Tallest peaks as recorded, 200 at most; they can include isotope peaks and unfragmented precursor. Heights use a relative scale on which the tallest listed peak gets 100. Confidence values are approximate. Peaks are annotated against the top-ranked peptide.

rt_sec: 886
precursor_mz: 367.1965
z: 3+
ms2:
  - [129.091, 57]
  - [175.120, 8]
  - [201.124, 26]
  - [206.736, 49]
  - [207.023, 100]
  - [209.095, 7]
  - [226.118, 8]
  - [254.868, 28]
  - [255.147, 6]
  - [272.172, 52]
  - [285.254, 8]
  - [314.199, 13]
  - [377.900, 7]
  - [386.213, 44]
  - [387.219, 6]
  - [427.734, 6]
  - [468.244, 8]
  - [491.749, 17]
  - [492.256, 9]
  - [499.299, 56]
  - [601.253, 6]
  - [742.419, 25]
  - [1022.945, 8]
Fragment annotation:
  175.120 y1+
  201.124 a2+
  255.147 y2-NH3+
  272.172 y2+
  314.199 y5++
  386.213 y3+
  387.219 y3+ 13C
  491.749 y8-H2O++
  492.256 y8-H2O++ 13C
  499.299 y4+
  742.419 y6+
Best hit: VEEDKLNPR (99%)
PTMs: none
Theoretical neutral mass: 1098.5669 Da
Precursor error: +0.7 ppm
Share of listed intensity explained: 47%
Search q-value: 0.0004
Protein's organism: Pyrococcus furiosus
Observed mass: 1098.568 Da
Order not shown by the fragments: V1-E3

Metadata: The sample was obtained from Pyrococcus furiosus. Structure-function study of archaeal RNA polymerase and Spt4/5 in Pyrococcus furiosus. Affinity purification-mass spectrometry compared His-tagged RNA polymerase (rpoD-tagged strain) pulldowns with a His-tag-only control strain to identify interacting proteins, four replicates each. Enzyme: trypsin. The instrument was Q Exactive HF.